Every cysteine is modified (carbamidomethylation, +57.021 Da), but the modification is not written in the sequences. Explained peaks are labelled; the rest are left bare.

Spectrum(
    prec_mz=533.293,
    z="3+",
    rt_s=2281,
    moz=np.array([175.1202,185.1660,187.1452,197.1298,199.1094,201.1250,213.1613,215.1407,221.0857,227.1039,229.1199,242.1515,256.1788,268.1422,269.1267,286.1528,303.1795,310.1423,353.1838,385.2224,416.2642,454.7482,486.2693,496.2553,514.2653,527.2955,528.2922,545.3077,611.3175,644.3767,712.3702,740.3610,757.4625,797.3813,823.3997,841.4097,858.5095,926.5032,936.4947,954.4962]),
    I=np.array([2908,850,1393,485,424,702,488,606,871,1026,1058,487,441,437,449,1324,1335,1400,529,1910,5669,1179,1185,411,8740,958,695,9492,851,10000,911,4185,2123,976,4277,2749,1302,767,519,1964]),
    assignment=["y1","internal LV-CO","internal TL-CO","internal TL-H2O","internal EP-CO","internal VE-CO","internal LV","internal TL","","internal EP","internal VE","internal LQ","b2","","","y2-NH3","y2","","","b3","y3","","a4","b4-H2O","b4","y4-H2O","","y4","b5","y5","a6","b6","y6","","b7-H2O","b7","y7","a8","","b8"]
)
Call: RVEEPETLVELQR, very strong, 99%
Modifications: none | Monoisotopic mass: 1596.8471 Da | Share of listed intensity explained: 91% | Bonds covered: 11 of 12 | Source protein: ATP synthase mitochondrial F1 complex assembly factor 2 (ATPAF2, Q8N5M1) | Precursor neutral mass: 1596.857 Da | Stretches of unproven order: R1-V2

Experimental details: Taxon: Homo sapiens. Fragmentation method: HCD.